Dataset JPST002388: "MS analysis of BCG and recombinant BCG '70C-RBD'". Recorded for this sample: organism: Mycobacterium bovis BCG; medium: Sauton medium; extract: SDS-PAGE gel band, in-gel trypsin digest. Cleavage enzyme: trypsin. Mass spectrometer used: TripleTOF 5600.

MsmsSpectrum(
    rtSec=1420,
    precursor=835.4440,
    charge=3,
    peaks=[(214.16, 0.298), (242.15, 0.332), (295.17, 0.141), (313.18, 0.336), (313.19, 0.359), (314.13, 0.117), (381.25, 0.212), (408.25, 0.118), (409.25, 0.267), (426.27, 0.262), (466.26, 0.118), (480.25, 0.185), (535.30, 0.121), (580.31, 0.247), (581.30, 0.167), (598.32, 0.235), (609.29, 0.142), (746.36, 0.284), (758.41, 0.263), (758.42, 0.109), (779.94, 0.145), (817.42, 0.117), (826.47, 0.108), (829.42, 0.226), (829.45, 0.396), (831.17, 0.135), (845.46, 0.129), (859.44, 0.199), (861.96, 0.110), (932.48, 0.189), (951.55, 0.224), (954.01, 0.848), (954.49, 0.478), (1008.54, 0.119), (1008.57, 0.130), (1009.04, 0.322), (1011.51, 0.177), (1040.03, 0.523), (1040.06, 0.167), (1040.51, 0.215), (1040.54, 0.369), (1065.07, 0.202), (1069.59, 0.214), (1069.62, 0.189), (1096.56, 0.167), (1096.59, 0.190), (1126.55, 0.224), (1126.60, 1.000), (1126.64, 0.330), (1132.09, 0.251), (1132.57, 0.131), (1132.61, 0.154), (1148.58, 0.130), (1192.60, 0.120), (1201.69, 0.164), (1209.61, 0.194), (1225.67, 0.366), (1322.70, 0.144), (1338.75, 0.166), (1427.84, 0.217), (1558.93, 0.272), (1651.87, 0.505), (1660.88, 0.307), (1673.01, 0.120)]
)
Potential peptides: {"QLAIGDPSAPDTLVGPLIHEAAYR": 0.99}
Mods: none | Calculated monoisotopic mass: 2503.3071 Da | Matched intensity: 56% | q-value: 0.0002 | Order taken from the database: Q1-L2, P7-S8, P10-T12, P16-L17, A21-R24
Marked peaks: [(480.25, "y4"), (609.29, "y5"), (746.36, "y6"), (859.44, "y7"), (1069.59, "y9"), (535.30, "y9 2+"), (1126.60, "y10"), (1225.67, "y11"), (1338.75, "y12"), (1651.87, "y15"), (861.96, "y16 2+"), (954.01, "y18 2+"), (1011.51, "y19 2+"), (1040.03, "y20 2+"), (1096.56, "y21 2+"), (1132.09, "y22 2+"), (242.15, "b2"), (313.19, "b3"), (426.27, "b4"), (598.32, "b6"), (295.17, "b3-H2O"), (408.25, "b4-H2O"), (409.25, "b4-NH3"), (466.26, "b5-NH3"), (580.31, "b6-H2O"), (581.30, "b6-NH3"), (932.48, "b10-H2O"), (1148.58, "b12-H2O"), (1040.06, "b21-NH3 2+"), (214.16, "a2"), (829.45, "p-H2O 3+")]